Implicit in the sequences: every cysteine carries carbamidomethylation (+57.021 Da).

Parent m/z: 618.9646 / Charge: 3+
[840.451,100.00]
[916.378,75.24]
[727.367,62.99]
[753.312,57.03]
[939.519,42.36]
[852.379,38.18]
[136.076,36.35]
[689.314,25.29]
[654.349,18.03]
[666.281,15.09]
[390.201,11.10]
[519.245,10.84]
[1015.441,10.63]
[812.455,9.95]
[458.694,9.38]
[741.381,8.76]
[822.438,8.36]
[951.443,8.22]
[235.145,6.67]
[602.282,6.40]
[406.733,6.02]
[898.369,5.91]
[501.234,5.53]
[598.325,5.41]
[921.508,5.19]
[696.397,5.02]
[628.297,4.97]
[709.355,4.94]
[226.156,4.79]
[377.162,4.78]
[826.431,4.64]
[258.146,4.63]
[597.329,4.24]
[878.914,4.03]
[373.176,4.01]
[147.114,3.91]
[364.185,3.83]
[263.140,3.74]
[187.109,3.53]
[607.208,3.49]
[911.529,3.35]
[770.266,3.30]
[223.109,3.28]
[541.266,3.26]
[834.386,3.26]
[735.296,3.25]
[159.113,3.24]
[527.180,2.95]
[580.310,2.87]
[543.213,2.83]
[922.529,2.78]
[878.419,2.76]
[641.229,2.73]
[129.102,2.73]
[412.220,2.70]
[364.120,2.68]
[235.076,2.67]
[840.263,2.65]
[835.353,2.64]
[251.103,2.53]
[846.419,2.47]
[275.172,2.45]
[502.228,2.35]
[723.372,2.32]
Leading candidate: VSGPKEEIVYSM[+15.9949]ENEK
Estimated confidence: 99%
Other candidates: n/a
Modified residues: oxidation on M12 | Theoretical neutral mass: 1853.8717 Da | Precursor error: +0.1 ppm | Matched intensity: 89% | Order not fixed by the main ion series: G3-K5, N14-E15
What each peak is:
* 129.102 = y1-H2O
* 136.076 = Imm-Y
* 147.114 = y1
* 159.113 = a2
* 187.109 = b2
* 223.109 = int(YS-CO)
* 226.156 = int(PK)
* 235.076 = int(SM[+15.9949])
* 235.145 = b5²⁺
* 251.103 = int(YS)
* 258.146 = y2-H2O
* 263.140 = int(VY)
* 364.120 = int(SM[+15.9949]E)
* 364.185 = b7²⁺
* 373.176 = y3-NH3
* 377.162 = y6²⁺
* 390.201 = y3
* 412.220 = b8-NH3²⁺
* 458.694 = y7²⁺
* 501.234 = y4-H2O
* 519.245 = y4
* 527.180 = int(YSM[+15.9949]E)
* 580.310 = b6-H2O
* 597.329 = int(PKEEI)
* 598.325 = b6
* 602.282 = y5-CH4SO
* 666.281 = y5
* 689.314 = y6-CH4SO
* 696.397 = int(PKEEIV)
* 709.355 = b7-H2O
* 727.367 = b7
* 735.296 = y6-H2O
* 753.312 = y6
* 812.455 = a8
* 822.438 = b8-H2O
* 840.451 = b8
* 846.419 = y15-CH4SO²⁺
* 852.379 = y7-CH4SO
* 878.419 = y15²⁺
* 878.914 = y15²⁺ isotope
* 898.369 = y7-H2O
* 911.529 = a9
* 916.378 = y7
* 921.508 = b9-H2O
* 939.519 = b9
* 951.443 = y8-CH4SO
* 1015.441 = y8

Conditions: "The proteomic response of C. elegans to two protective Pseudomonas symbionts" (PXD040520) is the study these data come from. Sample source (organism): Caenorhabditis elegans. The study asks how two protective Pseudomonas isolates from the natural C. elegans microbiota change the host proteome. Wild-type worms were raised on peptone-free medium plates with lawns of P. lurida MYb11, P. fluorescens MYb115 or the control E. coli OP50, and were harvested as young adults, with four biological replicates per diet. Sample details: material: whole body; genotype: wild type; treatment: Pseudomonas lurida MYb11; time: 12 h post L4 (young adult); medium: peptone-free medium plates. Digestion was done with trypsin. Spectra were recorded on Orbitrap Fusion Lumos using HCD fragmentation.